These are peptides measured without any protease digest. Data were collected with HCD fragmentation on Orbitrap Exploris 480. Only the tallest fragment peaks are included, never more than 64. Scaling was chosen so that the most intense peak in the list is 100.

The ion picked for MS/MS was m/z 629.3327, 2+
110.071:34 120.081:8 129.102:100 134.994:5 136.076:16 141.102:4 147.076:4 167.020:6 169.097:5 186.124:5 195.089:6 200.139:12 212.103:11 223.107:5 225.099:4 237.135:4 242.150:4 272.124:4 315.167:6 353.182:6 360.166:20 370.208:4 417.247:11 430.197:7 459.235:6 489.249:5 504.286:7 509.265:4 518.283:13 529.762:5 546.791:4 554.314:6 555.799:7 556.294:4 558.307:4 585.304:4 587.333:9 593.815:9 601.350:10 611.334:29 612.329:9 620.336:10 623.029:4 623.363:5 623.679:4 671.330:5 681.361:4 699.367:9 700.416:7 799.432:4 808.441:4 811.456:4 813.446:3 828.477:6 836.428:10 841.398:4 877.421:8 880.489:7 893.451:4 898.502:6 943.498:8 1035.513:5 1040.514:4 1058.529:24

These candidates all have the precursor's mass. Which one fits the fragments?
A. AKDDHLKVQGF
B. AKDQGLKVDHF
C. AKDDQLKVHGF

Answer: C

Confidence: high, 99%
Peaks accounted for: Imm-H = 110.07, Imm-F = 120.08, b2 = 200.14, y2 = 223.11, b3 = 315.17, y3 = 360.17, b4 = 430.20, y4 = 459.24, b9 2+ = 518.28, y9 2+ = 529.76, b10 2+ = 546.79, y10-NH3 2+ = 585.30, y5 = 587.33, y10 2+ = 593.82, p-H2O 2+ = 620.34, b6 = 671.33, y6 = 700.42, b7 = 799.43, y7-NH3 = 811.46, y7 = 828.48, b8-H2O = 880.49, b8 = 898.50, y8 = 943.50, y9-H2O = 1040.51, y9 = 1058.53